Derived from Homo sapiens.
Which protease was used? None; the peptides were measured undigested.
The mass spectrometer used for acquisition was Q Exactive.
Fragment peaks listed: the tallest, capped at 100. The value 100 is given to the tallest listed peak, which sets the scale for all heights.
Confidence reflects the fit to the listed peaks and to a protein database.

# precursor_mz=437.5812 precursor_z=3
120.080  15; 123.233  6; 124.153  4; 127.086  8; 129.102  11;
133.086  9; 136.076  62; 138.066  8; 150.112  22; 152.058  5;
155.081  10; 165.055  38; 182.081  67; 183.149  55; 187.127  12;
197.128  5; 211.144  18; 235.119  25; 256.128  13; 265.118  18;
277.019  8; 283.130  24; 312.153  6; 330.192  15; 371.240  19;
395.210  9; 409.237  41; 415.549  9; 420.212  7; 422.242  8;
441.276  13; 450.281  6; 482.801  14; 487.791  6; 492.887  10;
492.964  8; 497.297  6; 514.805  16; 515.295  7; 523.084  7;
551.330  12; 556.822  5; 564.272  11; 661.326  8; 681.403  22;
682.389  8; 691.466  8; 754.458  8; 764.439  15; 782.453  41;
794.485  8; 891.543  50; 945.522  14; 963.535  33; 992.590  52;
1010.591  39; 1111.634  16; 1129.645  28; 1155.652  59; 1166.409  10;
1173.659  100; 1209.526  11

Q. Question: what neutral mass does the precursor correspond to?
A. 1309.722 Da. Working: subtract the proton mass 1.00728 from the m/z, then multiply by 3.

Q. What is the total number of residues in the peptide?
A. 11 residues in total.

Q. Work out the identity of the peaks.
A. 182.08 (y1 +Y) | 283.13 (y2 +T) | 963.54 (y8) | 1173.66 (y10 +PL) | 235.12 (b2 +HP) | 450.28 (b8^2+) | 514.81 (b9^2+ +E) | 1129.65 (b10 +T) | 265.12 (y2-18) | 945.52 (y8-18) | 1155.65 (y10-18) | 330.19 (b3-18) | 441.28 (b8-18^2+) | 1010.59 (b9-18) | 1111.63 (b10-18) | 556.82 (b10-17^2+) | 183.15 (PL-28 internal) | 211.14 (PL internal) | 681.40 (PRVKAE internal) | 136.08 (imm Y)

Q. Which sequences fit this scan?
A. HPLPRVKAETY
Match confidence: confident

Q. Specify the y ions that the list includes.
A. y1, y2, y8 and y10.

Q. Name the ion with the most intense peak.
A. The identity of the m/z 1173.659 peak is y10: the last 10 residues (PLPRVKAETY), charge 1+.